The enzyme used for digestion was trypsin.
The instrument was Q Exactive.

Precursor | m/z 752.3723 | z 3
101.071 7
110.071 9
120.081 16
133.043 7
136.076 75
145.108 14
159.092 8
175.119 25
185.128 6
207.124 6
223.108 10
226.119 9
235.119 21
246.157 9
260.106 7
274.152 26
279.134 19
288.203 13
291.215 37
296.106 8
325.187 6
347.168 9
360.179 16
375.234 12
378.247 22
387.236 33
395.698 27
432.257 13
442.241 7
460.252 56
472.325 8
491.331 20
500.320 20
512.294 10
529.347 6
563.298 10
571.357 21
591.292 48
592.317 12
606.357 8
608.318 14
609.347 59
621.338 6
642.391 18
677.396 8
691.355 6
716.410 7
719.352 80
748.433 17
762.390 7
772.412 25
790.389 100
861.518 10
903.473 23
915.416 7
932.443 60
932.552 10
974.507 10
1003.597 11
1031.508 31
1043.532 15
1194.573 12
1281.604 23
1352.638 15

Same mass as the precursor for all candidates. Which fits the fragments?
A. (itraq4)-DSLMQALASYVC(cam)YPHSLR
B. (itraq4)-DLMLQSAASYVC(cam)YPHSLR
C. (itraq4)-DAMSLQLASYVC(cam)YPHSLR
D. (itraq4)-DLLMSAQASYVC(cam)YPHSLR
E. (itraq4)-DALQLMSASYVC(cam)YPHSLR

The answer is A. The number of matched b and y ions is 18 for A, 13 for B, 14 for C, 13 for D and 13 for E.

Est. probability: 0.99
Fragment ions:
b(6)	790.389
b(5)	719.352
Y immonium	136.076
y(7)	932.443
y(5)	609.347
b(3)	460.252
b(4)	591.292
y(8)	1031.508
y(6)	772.412
y(1)	175.119
y(10)	1281.604
b(7)	903.473
int. PH	235.119
b(9)-H2O	1043.532
y(11)	1352.638
tag ion	145.108
a(3)	432.257
y(2)	288.203
y(3)	375.234
y(5)-NH3	592.317
y(9)	1194.573
a(4)	563.298
y(4)	512.294
b(8)	974.507
H immonium	110.071
b(2)	347.168
int. MQ	260.106
Q immonium	101.071
y(7)-NH3	915.416
b(3)-H2O	442.241
C(cam) immonium	133.043
a(6)	762.390
a(5)	691.355
int. AL	185.128
int. PH-CO	207.124